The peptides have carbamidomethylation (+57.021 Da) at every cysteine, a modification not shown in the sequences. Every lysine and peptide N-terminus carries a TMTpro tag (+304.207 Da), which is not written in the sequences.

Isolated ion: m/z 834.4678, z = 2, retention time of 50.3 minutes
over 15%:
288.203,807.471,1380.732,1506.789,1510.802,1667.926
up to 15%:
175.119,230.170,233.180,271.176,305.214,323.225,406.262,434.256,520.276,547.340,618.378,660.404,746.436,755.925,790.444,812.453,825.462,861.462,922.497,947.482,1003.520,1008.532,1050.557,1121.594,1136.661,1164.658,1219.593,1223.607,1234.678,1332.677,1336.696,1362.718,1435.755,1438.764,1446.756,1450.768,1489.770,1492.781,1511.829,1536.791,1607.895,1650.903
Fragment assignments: 175.119 y1 +R; 288.203 y2 +L; 922.497 y7; 1050.557 y8 +Q; 1121.594 y9 +A; 1234.678 y10 +L; 434.256 b1 +E; 547.340 b2 +L; 618.378 b3 +A; 746.436 b4 +Q; 1380.732 b9; 271.176 y2-NH3; 1362.718 b9-H2O; 406.262 a1; 825.462 prec-H2O++; 1667.926 prec; 305.214 cleaved tag
Assignment: ELAQQYETILR [secure]
PTMs: only the fixed ones | Chemical formula: C68[13C]7H123N17[15N]2O23 | Calculated monoisotopic mass: 1666.9215 Da | Taxon: Rattus norvegicus | Precursor neutral mass: 1666.921 Da | Residues the ladder does not order: Q5-I9

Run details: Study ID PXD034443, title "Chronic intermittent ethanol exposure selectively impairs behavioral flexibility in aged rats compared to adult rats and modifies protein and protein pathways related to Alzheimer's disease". The sample under study is from Rattus norvegicus. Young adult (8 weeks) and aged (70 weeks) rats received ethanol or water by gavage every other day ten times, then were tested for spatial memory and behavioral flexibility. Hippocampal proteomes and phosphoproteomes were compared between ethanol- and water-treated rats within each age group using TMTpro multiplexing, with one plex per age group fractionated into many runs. Sample conditions: material: hippocampus; time: aged (70 weeks old at start); tmt mix: ethanol gavage and water gavage rats; fraction: 18. Cleavage enzyme: trypsin. Acquisition instrument: Q Exactive HF.